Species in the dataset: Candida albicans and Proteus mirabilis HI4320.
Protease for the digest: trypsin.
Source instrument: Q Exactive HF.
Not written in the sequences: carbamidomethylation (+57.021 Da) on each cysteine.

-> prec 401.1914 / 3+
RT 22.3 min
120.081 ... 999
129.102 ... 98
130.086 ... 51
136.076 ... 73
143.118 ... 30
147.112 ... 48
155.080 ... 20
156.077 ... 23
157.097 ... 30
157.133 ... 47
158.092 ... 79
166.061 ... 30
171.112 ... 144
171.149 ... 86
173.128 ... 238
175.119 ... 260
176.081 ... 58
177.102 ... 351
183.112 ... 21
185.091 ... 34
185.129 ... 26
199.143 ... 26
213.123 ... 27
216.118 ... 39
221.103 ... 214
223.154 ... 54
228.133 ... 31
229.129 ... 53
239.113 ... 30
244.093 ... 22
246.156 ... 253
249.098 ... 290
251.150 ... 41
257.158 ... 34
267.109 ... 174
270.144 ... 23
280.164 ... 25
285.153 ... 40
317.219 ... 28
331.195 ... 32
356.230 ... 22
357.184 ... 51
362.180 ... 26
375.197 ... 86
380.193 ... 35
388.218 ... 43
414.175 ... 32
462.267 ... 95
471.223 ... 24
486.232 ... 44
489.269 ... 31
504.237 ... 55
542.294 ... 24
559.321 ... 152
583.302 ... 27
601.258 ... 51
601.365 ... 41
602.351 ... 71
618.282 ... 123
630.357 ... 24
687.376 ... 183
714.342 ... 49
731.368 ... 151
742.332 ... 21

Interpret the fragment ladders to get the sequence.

The 3+ precursor ion, m/z 401.1914, has neutral mass 1200.552 Da.

From the C-terminus, the y series, with water plus one proton (19.018) as its origin:
y1 175.119: +156.101 = R
y2 246.156: +71.037 = A
y3 375.197: +129.041 = E
y4 504.237: +129.040 = E
y5 618.282: +114.045 = N
y6 731.368: +113.086 = L/I
Between the last y ion and the whole peptide (MH+): 470.19 = a gap of unknown composition

Result: <470.19>LNEEAR, incomplete where a mass is shown. I and L are not distinguished.

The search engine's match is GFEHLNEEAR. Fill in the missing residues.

The gap of 470.19 is GFEH, calculated 470.191.
The peptide's calculated mass is 1200.552 Da.

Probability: 0.99
Assignments: 120.08 [Imm-F], 158.09 [y1-NH3], 175.12 [y1], 177.10 [a2], 223.15 [int HL-CO], 228.13 [int LN], 229.13 [y2-NH3], 239.11 [int EH-CO], 244.09 [int NE], 246.16 [y2], 249.10 [int EH-H2O], 251.15 [int HL], 267.11 [int EH], 357.18 [y3-H2O], 362.18 [int EHL-H2O], 375.20 [y3], 380.19 [int EHL], 414.18 [int FEH], 486.23 [y4-H2O], 504.24 [y4], 601.26 [y5-NH3], 618.28 [y5], 714.34 [y6-NH3], 731.37 [y6]
Probably co-isolated: VVLTGPSK (2+, m/z 400.75): 147.11 [y1], 199.14 [b2], 331.20 [y3], 388.22 [y4], 489.27 [y5], 602.35 [y6]